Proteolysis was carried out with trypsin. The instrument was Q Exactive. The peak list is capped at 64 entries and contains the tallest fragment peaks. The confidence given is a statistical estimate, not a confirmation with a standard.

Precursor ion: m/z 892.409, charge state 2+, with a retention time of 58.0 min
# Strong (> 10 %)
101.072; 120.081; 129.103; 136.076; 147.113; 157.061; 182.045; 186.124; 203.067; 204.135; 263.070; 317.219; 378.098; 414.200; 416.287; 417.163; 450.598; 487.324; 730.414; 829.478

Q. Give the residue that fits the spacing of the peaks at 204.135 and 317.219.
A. The separation is 113.084, consistent with leucine or isoleucine (L/I) at residue mass 113.084.

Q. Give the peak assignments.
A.
* 120.081 = F immonium
* 129.103 = y(1)-18
* 147.113 = y(1)
* 186.124 = y(2)-18
* 203.067 = b(2)
* 204.135 = y(2)
* 263.070 = int DM[Oxidation]
* 317.219 = y(3)
* 378.098 = int DM[Oxidation]D
* 414.200 = int VENA
* 416.287 = y(4)
* 417.163 = b(4)
* 487.324 = y(5)
* 730.414 = y(7)
* 829.478 = y(8)

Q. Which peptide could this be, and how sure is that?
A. SDVDM[Oxidation]DFEVENAVLGK, 0.99

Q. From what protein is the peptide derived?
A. Coagulation factor XIII A chain (F13A1, F6UZI2), residues 517 to 532.